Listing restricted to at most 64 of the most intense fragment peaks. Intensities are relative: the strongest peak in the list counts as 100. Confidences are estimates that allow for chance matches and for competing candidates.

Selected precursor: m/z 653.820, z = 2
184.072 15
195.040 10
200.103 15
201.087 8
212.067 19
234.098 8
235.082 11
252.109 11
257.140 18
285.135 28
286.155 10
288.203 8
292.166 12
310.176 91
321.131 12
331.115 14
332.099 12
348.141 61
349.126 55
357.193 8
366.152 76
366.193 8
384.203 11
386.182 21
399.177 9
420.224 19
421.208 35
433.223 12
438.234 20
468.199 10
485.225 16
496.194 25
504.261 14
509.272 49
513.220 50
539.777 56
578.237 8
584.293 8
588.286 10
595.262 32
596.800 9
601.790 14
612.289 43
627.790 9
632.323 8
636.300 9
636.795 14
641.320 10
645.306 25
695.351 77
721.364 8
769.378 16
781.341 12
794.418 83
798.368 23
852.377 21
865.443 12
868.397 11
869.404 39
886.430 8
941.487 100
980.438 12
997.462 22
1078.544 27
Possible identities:
  NNHFVWAQYK [99%]
PTMs: none | Source protein: Uncharacterized protein (CT1804, Q8KBI3) | Position in protein: 331-340 | Species: Chlorobaculum tepidum | Measured neutral mass: 1305.625 Da | Specificity: one end was not made by the enzyme | Order not fixed by the main ion series: Y9-K10
Peaks accounted for: y2 310.176, y3 438.234, y4 509.272, y5 695.351, y6 794.418, y7 941.487, y8 1078.544, y8++ 539.777, y9++ 596.800, b3 366.152, b4 513.220, b5 612.289, b6 798.368, b7 869.404, b8 997.462, y2-H2O 292.166, y3-H2O 420.224, y3-NH3 421.208, y9-NH3++ 588.286, b2-NH3 212.067, b3-H2O 348.141, b3-NH3 349.126, b4-NH3 496.194, b5-NH3 595.262, b6-NH3 781.341, b7-NH3 852.377, b8-NH3 980.438, a4 485.225, a5 584.293, precursor-NH3++ 645.306, internal AQ 200.103, internal NH 252.109, internal HF-CO 257.140, internal HF 285.135, internal VW 286.155, internal VWA 357.193, internal HFV 384.203, internal WAQ 386.182, internal NHF 399.177, internal FVW 433.223, internal FVWA 504.261

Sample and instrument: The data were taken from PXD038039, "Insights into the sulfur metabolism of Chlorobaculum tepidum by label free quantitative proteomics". organism=Chlorobaculum tepidum TLS. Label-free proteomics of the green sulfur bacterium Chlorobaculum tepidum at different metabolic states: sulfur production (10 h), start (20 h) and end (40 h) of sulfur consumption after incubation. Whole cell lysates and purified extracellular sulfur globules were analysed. Sample conditions: material: whole cell lysate; time: 40 hours post incubation. Digestion: trypsin. Note that fragmentation was by HCD.